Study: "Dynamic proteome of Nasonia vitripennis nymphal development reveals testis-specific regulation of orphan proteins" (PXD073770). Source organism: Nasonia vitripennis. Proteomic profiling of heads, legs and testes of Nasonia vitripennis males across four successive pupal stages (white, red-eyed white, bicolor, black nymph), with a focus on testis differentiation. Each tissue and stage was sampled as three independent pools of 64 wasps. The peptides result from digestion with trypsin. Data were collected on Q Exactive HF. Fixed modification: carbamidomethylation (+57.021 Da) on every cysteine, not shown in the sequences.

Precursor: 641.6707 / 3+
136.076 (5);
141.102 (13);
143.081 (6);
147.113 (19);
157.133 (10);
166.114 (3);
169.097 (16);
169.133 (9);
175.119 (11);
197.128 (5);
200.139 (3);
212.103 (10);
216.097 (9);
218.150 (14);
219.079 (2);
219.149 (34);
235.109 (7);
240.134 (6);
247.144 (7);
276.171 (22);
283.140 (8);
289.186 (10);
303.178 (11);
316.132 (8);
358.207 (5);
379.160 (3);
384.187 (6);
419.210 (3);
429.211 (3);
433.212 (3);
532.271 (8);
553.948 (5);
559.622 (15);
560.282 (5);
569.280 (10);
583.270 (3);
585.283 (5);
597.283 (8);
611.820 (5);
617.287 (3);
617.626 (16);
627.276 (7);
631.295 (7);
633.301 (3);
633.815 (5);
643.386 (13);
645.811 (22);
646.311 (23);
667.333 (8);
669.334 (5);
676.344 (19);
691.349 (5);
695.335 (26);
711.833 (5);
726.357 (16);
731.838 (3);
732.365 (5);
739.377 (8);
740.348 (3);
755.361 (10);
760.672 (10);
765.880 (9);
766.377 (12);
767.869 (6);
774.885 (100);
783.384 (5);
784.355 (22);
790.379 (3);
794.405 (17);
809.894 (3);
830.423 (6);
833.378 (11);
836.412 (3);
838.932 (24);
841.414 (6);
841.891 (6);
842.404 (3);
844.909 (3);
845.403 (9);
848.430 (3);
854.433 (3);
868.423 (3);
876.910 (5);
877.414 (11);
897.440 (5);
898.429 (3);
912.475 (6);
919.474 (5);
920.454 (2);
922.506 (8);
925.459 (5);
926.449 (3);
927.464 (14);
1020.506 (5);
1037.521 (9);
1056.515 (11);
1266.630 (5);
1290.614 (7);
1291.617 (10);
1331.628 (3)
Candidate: VFKPNATQDKVYNEAAK
Posterior probability: 0.99
Formula: C86H135N23O27
Theoretical neutral mass: 1921.9898 Da
Explained intensity: 43%
Cleavages seen: 14 of 16
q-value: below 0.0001
Observed mass: 1921.990 Da
Order not shown by the fragments: T7-Q8, N13-E14
Ions assigned:
774.89,y14++
219.15,a2
695.34,y6
838.93,y15++
147.11,y1
794.41,y7
726.36,y13++
559.62,y15+++
218.15,y2
766.38,y14-NH3++
289.19,y3
765.88,y14-H2O++
1037.52,y9
922.51,y8
532.27,y5
283.14,int PNA
627.28,int PNATQD
247.14,b2
384.19,int PNAT
830.42,y15-NH3++
912.48,y16++
1020.51,y9-NH3
358.21,b3-NH3
669.33,y12++
1266.63,y11
633.82,y11++
136.08,imm. Y
200.14,y2-H2O
844.91,b15-NH3++